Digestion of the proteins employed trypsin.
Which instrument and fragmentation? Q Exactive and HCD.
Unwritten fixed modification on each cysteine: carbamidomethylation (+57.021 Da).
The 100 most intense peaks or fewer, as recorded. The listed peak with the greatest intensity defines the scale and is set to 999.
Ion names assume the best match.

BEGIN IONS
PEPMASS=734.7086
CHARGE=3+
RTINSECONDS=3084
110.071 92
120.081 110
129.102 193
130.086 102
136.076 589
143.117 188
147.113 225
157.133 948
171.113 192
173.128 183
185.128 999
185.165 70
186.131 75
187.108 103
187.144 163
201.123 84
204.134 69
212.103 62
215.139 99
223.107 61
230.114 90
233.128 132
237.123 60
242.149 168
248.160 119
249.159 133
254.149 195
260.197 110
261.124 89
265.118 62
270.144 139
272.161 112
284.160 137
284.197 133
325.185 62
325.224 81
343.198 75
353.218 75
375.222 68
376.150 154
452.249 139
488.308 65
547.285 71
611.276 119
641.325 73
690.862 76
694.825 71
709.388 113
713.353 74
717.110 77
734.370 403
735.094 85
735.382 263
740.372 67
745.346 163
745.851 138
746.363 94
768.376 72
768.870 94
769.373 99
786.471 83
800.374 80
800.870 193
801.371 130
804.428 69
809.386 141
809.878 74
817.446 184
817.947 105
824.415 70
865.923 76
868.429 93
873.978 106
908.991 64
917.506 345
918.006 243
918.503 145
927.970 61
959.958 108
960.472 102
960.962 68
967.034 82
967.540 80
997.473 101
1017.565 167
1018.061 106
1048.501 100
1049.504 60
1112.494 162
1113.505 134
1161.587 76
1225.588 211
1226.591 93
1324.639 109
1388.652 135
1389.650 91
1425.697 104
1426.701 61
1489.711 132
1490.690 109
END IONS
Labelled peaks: 147.113 y1 | 204.134 y2 | 611.276 y5 | 868.429 y7 | 997.473 y8 | 1112.494 y9 | 1225.588 y10 | 1388.652 y11 | 694.825 y11++ | 1489.711 y12 | 745.346 y12++ | 809.386 y13++ | 865.923 y14++ | 959.958 y16++ | 185.128 b2 | 284.197 b3 | 129.102 y1-H2O | 130.086 y1-NH3 | 187.108 y2-NH3 | 547.285 y5-CH4SO | 1048.501 y9-CH4SO | 1161.587 y10-CH4SO | 1425.697 y12-CH4SO | 713.353 y12-CH4SO++ | 800.374 y13-H2O++ | 800.870 y13-NH3++ | 927.970 y16-CH4SO++ | 353.218 b4-H2O | 157.133 a2 | 187.144 int. TL-CO | 212.103 int. QT-H2O | 215.139 int. TL | 230.114 int. QT | 233.128 int. PY-CO | 237.123 int. TY-CO | 242.149 int. LQ | 261.124 int. PY | 265.118 int. TY | 325.185 int. TLQ-H2O | 343.198 int. TLQ | 136.076 immonium Y | 186.131 b2 13C | 745.851 y12++ 13C | 801.371 y13-NH3++ 13C | 1049.504 y9-CH4SO 13C | 1113.505 y9 13C | 1226.591 y10 13C | 1389.650 y11 13C | 1426.701 y12-CH4SO 13C
Assignment: ALVSTLQTYLDETRPYM[+15.9949]GK - 0.99
Chemical formula: C97H156N24O32S | Mass error: +0.1 ppm | Matched intensity: 55% | Observed mass: 2201.104 Da | Residues whose order the peaks leave open: A1-L2, S4-T5, T13-R14, P15-M17